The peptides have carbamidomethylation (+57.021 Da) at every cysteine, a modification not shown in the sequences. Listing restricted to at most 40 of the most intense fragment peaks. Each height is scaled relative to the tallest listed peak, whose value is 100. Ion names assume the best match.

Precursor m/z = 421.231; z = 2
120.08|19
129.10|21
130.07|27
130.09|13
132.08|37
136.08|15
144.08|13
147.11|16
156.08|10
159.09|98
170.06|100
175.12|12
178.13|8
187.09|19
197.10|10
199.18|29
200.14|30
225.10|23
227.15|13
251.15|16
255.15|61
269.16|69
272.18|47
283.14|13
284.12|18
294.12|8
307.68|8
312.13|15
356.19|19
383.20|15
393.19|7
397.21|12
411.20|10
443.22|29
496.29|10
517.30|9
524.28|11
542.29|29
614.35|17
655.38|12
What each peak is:
269.16	y2
356.19	y3
443.22	y4
542.29	y5
655.38	y6
251.15	y2-18
524.28	y5-18
272.18	a2
294.12	int SSH-18
312.13	int SSH
411.20	int VSSH
159.09	W immonium
Top hit: WLVSSHL
Posterior probability: 99%
Lower-ranked matches: -
Elemental formula: C40H60N10O10 | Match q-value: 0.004 | Source protein: Mucin-2 (Fcgbpl1, E9PVG8) | Residues: 616-622 | Peptide ends: one end was not made by the enzyme

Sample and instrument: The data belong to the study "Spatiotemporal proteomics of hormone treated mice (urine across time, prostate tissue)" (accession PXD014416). Sample source (organism): Mus musculus. The sample: material: prostate; treatment: untreated; time: 8 weeks. Protease for the digest: trypsin. Run on Q Exactive, fragmented with HCD.